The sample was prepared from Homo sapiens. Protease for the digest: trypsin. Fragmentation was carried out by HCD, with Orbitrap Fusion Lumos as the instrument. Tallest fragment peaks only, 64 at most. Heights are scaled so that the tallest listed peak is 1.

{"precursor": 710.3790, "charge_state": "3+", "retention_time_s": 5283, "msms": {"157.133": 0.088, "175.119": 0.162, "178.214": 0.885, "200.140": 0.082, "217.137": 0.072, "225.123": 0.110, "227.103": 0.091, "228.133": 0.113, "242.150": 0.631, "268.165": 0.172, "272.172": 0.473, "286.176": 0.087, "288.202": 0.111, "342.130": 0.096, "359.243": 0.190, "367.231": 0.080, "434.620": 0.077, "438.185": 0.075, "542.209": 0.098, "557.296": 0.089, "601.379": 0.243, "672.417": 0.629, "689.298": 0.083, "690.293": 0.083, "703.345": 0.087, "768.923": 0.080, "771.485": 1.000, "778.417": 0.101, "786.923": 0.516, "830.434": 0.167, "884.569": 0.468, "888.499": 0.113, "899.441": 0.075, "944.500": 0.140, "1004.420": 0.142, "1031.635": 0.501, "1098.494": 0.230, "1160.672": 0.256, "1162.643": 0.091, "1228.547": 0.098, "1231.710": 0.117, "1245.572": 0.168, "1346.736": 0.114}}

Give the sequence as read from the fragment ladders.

The precursor ion at m/z 710.3790 carries charge 3+, so its neutral mass is 2128.115 Da.

Reading the y ions from the C-terminus, with water plus a proton (19.018) as the start:
y1 175.119: +156.101 = R
y2 288.202: +113.083 = L/I
y3 359.243: +71.041 = A
y 601.379: +242.136 = a gap consistent with E + L/I, or K + N
y 672.417: +71.038 = A
y 771.485: +99.068 = V
y 884.569: +113.084 = L/I
y 1031.635: +147.066 = F
y 1160.672: +129.037 = E
y 1231.710: +71.038 = A
y 1346.736: +115.026 = D
From the last y ion up to MH+: 782.39 = an unresolved gap

We read the b series from the N-terminus, starting from a proton (1.007):
b2 242.150: +241.143 = a gap consistent with L/I + Q
b 557.296: +315.146 = an unresolved gap
b 1098.494: +541.198 = an unresolved gap
b 1245.572: +147.078 = F

Across the two ladders, b 557.296 to the complement of y 1346.736: 226.10 = a gap consistent with E + P

What the steps support is [241.143 Da][315.146 Da][226.10 Da]DAEFLVA[242.136 Da]ALR; they leave the rest open. L stands for leucine or isoleucine, which have the same mass.

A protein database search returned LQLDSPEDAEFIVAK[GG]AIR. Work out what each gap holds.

Gap 241.143 -> LQ (241.143)
Gap 315.146 -> LDS (315.143)
Gap 226.10 -> PE (226.095)
Gap 242.136 -> K[GG] (242.138)
The whole peptide comes to 2128.116 Da, against 2128.115 measured.

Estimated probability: 99%
Identified fragments: 175.119 y1 | 288.202 y2 | 359.243 y3 | 601.379 y4 | 672.417 y5 | 771.485 y6 | 884.569 y7 | 1031.635 y8 | 1160.672 y9 | 1231.710 y10 | 1346.736 y11 | 786.923 y13^2+ | 830.434 y14^2+ | 944.500 y16^2+ | 242.150 b2 | 557.296 b5 | 1098.494 b10 | 1245.572 b11 | 778.417 y13-17^2+ | 225.123 b2-17 | 1228.547 b11-17 | 227.103 int(PE) | 342.130 int(PED) | 542.209 int(PEDAE)